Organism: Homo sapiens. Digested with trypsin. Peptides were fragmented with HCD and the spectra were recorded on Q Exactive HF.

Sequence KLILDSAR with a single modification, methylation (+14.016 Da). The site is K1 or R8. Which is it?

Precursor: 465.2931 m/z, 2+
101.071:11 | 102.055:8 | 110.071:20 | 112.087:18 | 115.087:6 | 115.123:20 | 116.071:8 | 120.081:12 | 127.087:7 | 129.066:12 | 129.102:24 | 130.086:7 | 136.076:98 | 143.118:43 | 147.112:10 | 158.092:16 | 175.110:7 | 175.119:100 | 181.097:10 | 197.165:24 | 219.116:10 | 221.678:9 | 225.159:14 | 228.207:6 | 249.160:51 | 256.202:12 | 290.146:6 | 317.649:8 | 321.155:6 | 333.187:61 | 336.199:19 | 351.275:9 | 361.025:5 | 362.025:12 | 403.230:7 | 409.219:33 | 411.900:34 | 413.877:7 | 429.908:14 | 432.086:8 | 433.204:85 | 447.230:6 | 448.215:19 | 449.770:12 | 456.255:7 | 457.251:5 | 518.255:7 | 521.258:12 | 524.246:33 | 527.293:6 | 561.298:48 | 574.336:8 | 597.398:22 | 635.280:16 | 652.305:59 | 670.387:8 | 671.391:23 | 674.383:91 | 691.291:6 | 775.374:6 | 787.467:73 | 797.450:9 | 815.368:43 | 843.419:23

The signal assigned to y1 at 175.119, y6 at 674.383 and y7 at 787.467 is compatible with K1 and not with R8. Answer: K1 (K[Methyl]LILDSAR).

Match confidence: 0.90
Fragment annotation: 112.087 [immonium R-NH3], 115.123 [a1], 158.092 [y1-NH3], 175.119 [y1], 228.207 [a2], 256.202 [b2], 333.187 [y3], 351.275 [b3-H2O], 448.215 [y4], 561.298 [y5], 597.398 [b5], 674.383 [y6], 787.467 [y7]